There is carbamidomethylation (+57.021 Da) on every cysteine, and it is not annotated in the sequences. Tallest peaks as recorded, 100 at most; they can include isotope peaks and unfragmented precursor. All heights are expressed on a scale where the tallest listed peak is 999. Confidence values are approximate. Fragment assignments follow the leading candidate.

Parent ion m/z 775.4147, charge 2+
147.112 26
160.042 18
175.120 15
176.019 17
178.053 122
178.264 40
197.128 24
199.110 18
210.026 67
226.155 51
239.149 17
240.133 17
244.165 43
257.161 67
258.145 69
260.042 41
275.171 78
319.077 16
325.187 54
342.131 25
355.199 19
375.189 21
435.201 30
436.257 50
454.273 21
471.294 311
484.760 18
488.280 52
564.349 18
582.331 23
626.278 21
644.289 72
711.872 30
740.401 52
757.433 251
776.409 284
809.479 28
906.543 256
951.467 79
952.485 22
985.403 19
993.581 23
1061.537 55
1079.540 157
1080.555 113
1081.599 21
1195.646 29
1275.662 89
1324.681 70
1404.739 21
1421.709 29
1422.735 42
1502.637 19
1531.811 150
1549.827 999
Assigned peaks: 147.112 (y1), 275.171 (y2), 471.294 (y4), 809.479 (y7), 906.543 (y8), 993.581 (y9), 1195.646 (y11), 1324.681 (y12), 1421.709 (y13), 226.155 (b2), 355.199 (b3), 644.289 (b6), 951.467 (b9), 1079.540 (b10), 1275.662 (b12), 257.161 (y2-H2O), 258.145 (y2-NH3), 454.273 (y4-NH3), 582.331 (y5-NH3), 488.280 (y9-H2O(2+)), 626.278 (b6-H2O), 1061.537 (b10-H2O), 1549.827 (p), 325.187 (int. QPV), 342.131 (int. PED), 436.257 (int. PPLQ)
Assignment: KPEDSSPPLQPVQK (almost certain)
Error: +0.0 ppm
Share of listed intensity explained: 64%
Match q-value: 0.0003
Protein: Piwi-like protein 2 (Piwil2, Q8CDG1)
Position in protein: 51-64
Taxon: Mus musculus
Measured neutral mass: 1548.815 Da
Order not shown by the fragments: D4-S5, P8-L9, P11-V12

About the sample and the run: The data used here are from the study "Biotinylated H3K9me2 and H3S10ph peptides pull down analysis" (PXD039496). The sample was taken from Mus musculus. The sample: strain: EGFP-SSC cell line; material: spermatogonial stem cell lysate; time: 48 h differentiation co-culture; extract: biotin-streptavidin peptide pull-down, on-bead digest. The proteins had been digested by trypsin. Spectrometer: Orbitrap Fusion Lumos. The peak lists were processed by MaxQuant, which moves fragments of known charge to their 1+ m/z.